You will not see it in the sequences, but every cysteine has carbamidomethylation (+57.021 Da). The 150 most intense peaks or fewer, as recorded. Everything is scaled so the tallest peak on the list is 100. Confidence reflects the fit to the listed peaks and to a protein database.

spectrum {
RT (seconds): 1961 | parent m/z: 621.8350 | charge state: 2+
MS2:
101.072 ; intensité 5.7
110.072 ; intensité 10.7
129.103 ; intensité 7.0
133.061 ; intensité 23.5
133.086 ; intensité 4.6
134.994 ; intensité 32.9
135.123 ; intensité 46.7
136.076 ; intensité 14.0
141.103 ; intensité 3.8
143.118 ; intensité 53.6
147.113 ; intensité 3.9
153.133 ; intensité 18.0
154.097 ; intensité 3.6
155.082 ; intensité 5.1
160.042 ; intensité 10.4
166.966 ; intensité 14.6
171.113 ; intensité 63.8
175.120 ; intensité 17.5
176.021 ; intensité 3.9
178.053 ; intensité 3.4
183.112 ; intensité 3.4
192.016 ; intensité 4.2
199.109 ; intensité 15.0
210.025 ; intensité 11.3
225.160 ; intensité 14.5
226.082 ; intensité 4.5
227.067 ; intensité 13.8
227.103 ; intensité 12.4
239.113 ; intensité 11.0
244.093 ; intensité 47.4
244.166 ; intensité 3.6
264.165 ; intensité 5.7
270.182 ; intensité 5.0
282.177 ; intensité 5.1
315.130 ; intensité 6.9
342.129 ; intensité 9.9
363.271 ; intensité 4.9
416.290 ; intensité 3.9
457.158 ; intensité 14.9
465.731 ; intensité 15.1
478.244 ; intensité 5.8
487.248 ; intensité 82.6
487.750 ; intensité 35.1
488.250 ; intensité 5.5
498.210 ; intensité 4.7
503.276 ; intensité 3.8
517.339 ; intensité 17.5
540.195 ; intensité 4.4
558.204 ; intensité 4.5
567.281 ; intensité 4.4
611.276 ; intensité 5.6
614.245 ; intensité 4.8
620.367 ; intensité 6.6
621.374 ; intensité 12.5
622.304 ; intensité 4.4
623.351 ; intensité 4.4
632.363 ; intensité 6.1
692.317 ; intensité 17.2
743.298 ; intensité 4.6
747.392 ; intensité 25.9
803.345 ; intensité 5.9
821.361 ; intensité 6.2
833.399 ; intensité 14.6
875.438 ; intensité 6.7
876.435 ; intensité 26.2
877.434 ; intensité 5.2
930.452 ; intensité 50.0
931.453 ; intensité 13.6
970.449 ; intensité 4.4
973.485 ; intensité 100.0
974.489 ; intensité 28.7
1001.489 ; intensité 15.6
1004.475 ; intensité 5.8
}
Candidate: GLVPEDDTK[Label:13C(6)]EK[Label:13C(6)] (99%)
Theoretical neutral mass: 1241.6542 Da
Precursor error: +1.0 ppm
Matched intensity: 56%
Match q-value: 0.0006
Protein's organism: Mus musculus
Measured neutral mass: 1241.655 Da
Stretches of unproven order: G1-L2
Ion assignments: y8 (973.49), y8++ (487.25), b2 (171.11), a2 (143.12), y1-H2O (135.12), y8++ isotope (487.75), y8 isotope (974.49), y7 (876.44), y6 (747.39), y1 (153.13), y4 (517.34), internal PEDDTK[Label:13C(6)] (692.32), internal PE-CO (199.11), internal PEDD (457.16), internal PE (227.10), internal PED (342.13), y5 (632.36), y8-H2O++ (478.24), y2-H2O (264.17), y8++ 2nd isotope (488.25), y7 isotope (877.43), y2 (282.18), b3 (270.18), internal PEDDT (558.20), y3 (416.29)

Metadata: This sample is of Mus musculus origin. FLAG immunoprecipitation, SDS elution, SDS-PAGE with 5-7 gel slices per lane, trypsin digestion; nano reverse-phase C18 LC, LTQ-Orbitrap Velos with CID; SILAC light versus heavy (Lys6 or Lys8/Arg10) label swap. The sample: material: embryonic stem cells; silac mix: Tet1 FLAG IP (light) vs empty vector IP (heavy). The protein sample was treated with trypsin for digestion. Instrument = LTQ Orbitrap Velos; fragmentation = HCD.